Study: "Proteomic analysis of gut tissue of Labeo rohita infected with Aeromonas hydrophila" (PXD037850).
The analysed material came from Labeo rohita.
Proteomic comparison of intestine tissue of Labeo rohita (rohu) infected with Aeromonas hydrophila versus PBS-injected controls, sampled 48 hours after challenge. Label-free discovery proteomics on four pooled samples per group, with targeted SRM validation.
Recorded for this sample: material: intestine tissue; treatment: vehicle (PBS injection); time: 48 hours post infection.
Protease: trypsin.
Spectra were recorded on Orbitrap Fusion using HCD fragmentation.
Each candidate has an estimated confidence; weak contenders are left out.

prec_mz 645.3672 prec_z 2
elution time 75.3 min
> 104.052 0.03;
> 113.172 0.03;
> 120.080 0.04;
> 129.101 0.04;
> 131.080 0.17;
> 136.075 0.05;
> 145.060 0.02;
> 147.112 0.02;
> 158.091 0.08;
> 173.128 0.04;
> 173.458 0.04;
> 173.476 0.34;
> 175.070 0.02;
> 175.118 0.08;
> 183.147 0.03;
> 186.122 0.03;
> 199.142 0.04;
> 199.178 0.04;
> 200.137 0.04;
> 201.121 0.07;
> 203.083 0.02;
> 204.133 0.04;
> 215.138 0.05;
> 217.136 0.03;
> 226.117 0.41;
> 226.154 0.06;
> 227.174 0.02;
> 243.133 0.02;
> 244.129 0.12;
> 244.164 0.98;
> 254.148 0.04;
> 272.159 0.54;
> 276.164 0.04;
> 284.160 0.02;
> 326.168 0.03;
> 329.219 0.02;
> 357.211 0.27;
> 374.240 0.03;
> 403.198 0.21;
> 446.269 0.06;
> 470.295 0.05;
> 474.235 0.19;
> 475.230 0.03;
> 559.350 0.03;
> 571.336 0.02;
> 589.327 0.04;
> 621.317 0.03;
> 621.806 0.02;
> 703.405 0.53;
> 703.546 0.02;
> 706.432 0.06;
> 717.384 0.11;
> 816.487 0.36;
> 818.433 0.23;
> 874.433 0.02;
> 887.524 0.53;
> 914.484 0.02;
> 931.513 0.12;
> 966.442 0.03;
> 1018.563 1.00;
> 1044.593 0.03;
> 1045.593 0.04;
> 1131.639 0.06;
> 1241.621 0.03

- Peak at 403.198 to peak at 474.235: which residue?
  Gap of 71.037 observed, consistent with residue mass 71.037 for alanine (A).

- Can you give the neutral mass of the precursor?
  1288.720 Da, the result of (m/z minus 1.00728) times 2.

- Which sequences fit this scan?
  (+57.02)-TLMALGSIAVTR
Probability: 0.85
Other candidates: none of these (confidence 0.15)

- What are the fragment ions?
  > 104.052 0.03 imm M;
> 113.172 0.03 unassigned;
> 120.080 0.04 unassigned;
> 129.101 0.04 unassigned;
> 131.080 0.17 a1;
> 136.075 0.05 unassigned;
> 145.060 0.02 GS internal;
> 147.112 0.02 unassigned;
> 158.091 0.08 y1-NH3;
> 173.128 0.04 SI-CO internal;
> 173.458 0.04 unassigned;
> 173.476 0.34 unassigned;
> 175.070 0.02 unassigned;
> 175.118 0.08 y1;
> 183.147 0.03 unassigned;
> 186.122 0.03 unassigned;
> 199.142 0.04 unassigned;
> 199.178 0.04 unassigned;
> 200.137 0.04 unassigned;
> 201.121 0.07 SI internal;
> 203.083 0.02 MA internal;
> 204.133 0.04 unassigned;
> 215.138 0.05 unassigned;
> 217.136 0.03 unassigned;
> 226.117 0.41 unassigned;
> 226.154 0.06 unassigned;
> 227.174 0.02 unassigned;
> 243.133 0.02 unassigned;
> 244.129 0.12 unassigned;
> 244.164 0.98 a2;
> 254.148 0.04 b2-H2O;
> 272.159 0.54 b2;
> 276.164 0.04 y2;
> 284.160 0.02 unassigned;
> 326.168 0.03 unassigned;
> 329.219 0.02 unassigned;
> 357.211 0.27 unassigned;
> 374.240 0.03 unassigned;
> 403.198 0.21 b3;
> 446.269 0.06 y4;
> 470.295 0.05 unassigned;
> 474.235 0.19 b4;
> 475.230 0.03 unassigned;
> 559.350 0.03 y5;
> 571.336 0.02 unassigned;
> 589.327 0.04 unassigned;
> 621.317 0.03 unassigned;
> 621.806 0.02 unassigned;
> 703.405 0.53 y7;
> 703.546 0.02 unassigned;
> 706.432 0.06 unassigned;
> 717.384 0.11 unassigned;
> 816.487 0.36 y8;
> 818.433 0.23 unassigned;
> 874.433 0.02 unassigned;
> 887.524 0.53 y9;
> 914.484 0.02 unassigned;
> 931.513 0.12 unassigned;
> 966.442 0.03 unassigned;
> 1018.563 1.00 y10;
> 1044.593 0.03 unassigned;
> 1045.593 0.04 unassigned;
> 1131.639 0.06 y11;
> 1241.621 0.03 unassigned

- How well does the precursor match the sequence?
  The calculated m/z is 645.3659, so the error is +2.0 ppm.

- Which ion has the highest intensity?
  mz=1018.563; ion=y10; description=the last 10 residues (MALGSIAVTR), charge 1+